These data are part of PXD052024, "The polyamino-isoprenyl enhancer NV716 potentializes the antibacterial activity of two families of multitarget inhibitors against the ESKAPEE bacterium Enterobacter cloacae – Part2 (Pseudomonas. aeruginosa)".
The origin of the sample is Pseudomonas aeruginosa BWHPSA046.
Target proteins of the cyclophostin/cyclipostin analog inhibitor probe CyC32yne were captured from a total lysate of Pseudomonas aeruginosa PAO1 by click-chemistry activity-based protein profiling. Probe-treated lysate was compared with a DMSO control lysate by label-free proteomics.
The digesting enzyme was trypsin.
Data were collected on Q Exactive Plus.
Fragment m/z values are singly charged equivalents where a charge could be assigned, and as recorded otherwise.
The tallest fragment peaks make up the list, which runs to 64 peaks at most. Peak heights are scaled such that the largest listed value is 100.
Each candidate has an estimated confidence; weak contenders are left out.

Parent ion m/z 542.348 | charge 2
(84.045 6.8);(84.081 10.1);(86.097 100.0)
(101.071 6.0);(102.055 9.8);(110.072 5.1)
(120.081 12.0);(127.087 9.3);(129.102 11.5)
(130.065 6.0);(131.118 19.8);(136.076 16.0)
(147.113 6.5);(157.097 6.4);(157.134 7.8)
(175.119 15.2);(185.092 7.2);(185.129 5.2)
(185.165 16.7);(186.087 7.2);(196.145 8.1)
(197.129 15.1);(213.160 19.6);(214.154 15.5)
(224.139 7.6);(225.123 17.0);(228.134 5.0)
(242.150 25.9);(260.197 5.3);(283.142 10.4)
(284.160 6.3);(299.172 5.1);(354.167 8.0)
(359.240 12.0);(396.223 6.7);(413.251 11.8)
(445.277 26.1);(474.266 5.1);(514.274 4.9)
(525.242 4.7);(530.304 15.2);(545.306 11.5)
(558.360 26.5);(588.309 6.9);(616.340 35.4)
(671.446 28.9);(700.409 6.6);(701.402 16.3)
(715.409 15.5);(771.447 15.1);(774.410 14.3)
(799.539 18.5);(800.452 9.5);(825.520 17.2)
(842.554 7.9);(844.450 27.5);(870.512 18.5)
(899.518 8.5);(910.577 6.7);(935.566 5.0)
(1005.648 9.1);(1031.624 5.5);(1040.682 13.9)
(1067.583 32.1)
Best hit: LQK(carb)IIGQIK
Conf.: probable
Elemental formula: C49H90N14O13
Theoretical neutral mass: 1082.6812 Da
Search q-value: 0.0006
Observed mass: 1082.681 Da
Order taken from the database: L1-Q2, G6-Q7
Labelled peaks: Q-NH3 immonium 84.045; K-NH3 immonium 84.081; L/I immonium 86.097; Q immonium 101.071; y1-H2O 129.102; y1 147.113; a2 214.154; b2-H2O 224.139; b2-NH3 225.123; b2 242.150; y2 260.197; internal-IGQ 299.172; b3-NH3 396.223; b3 413.251; y4 445.277; y5 558.360; y6 671.446; y7-NH3 825.520